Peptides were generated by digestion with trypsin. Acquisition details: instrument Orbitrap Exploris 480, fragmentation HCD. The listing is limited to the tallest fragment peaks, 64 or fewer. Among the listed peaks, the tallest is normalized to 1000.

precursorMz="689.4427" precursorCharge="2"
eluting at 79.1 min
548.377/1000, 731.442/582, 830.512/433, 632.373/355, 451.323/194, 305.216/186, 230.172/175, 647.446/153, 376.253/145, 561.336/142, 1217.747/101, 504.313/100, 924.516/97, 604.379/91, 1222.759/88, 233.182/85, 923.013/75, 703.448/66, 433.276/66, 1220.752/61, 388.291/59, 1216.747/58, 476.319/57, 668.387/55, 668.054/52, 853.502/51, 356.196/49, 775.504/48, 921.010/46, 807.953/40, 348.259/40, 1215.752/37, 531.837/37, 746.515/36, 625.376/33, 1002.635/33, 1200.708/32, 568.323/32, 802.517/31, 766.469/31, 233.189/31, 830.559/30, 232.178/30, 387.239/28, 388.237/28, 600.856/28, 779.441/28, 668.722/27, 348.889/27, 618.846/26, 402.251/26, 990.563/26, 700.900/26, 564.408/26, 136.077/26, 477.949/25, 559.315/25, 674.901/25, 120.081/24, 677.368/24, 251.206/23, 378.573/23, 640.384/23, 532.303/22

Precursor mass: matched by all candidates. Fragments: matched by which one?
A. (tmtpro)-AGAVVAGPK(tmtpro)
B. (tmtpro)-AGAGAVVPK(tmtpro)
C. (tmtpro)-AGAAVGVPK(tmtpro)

Option B. For the b and y ions, the match counts are 8 for A, 12 for B and 9 for C.

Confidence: 99%
Fragment ions: 451.323 y(1); 548.377 y(2); 647.446 y(3); 746.515 y(4); 1002.635 y(8); 376.253 b(1); 433.276 b(2); 504.313 b(3); 561.336 b(4); 632.373 b(5); 731.442 b(6); 830.512 b(7); 348.259 a(1); 476.319 a(3); 604.379 a(5); 703.448 a(6); 802.517 a(7); 305.216 cleaved tag